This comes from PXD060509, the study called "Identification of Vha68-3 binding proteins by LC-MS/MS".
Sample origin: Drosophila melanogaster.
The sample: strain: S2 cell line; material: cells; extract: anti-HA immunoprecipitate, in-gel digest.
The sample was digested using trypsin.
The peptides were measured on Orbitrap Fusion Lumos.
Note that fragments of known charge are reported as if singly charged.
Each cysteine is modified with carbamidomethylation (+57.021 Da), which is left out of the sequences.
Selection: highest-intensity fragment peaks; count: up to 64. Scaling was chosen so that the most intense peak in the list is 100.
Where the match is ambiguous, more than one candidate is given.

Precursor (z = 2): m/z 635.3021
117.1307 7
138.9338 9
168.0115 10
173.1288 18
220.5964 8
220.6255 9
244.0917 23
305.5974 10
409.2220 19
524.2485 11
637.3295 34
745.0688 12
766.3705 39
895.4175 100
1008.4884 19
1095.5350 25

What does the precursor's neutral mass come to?
Subtract 1.00728 from the m/z and multiply the result by 2: 1268.590 Da.

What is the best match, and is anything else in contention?
SSSIEELDFSR (very strong, 99%)

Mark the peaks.
b3-H2O at 244.0917 | y3 at 409.2220 | y4 at 524.2485 | y5 at 637.3295 | y6 at 766.3705 | y7 at 895.4175 | y8 at 1008.4884 | y9 at 1095.5350

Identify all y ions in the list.
y3, y4, y5, y6, y7, y8 and y9.

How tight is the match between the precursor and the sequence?
Since the calculated m/z is 635.3015, the error works out to +0.9 ppm.

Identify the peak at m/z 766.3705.
m/z 766.3705 corresponds to y6, i.e. the last 6 residues (ELDFSR), charge 1+.

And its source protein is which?
Gp150, isoform D (Gp150, Q8MLT4), residues 389 to 399; it is shared, with other genes numbering 1.